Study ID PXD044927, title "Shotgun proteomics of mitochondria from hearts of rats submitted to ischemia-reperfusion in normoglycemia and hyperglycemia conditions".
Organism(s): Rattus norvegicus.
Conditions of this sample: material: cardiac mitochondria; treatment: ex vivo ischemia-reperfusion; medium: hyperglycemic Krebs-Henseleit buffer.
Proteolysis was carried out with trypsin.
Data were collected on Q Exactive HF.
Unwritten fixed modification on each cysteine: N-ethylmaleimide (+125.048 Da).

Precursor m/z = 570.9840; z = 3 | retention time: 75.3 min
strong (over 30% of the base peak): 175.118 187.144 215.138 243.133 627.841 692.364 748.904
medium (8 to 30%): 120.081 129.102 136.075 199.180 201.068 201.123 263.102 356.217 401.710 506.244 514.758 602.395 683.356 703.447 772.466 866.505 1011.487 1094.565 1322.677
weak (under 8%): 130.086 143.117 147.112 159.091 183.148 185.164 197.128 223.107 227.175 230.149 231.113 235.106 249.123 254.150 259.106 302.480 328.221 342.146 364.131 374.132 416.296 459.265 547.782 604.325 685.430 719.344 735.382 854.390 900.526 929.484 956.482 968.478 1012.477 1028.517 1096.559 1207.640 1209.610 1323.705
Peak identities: 175.118 -> y1; 187.144 -> a2; 197.128 -> b2-18; 199.180 -> int(LL-28); 215.138 -> b2; 227.175 -> int(LL); 328.221 -> b3; 356.217 -> int(LLE); 401.710 -> y6(2+); 506.244 -> y8-17(2+); 514.758 -> y8(2+); 627.841 -> y10(2+); 683.356 -> y11-18(2+); 692.364 -> y11(2+); 748.904 -> y12(2+); 1011.487 -> y8-17; 1028.517 -> y8
Proposed peptide: TLLELIPELRENDR (high)
Calculated mass: 1709.9312 Da
Explained intensity: 55%
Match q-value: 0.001
Protein: Leucine-rich PPR motif-containing protein, mitochondrial (Lrpprc, Q5SGE0)
Taxon: Rattus norvegicus
Probably mixed in: IEFDICYTSVLKR (3+, m/z 571.30): 243.133 -> b2; 416.296 -> y3; 602.395 -> y5; 703.447 -> y6; 866.505 -> y7; 1094.565 -> y8; 1207.640 -> y9; 1322.677 -> y10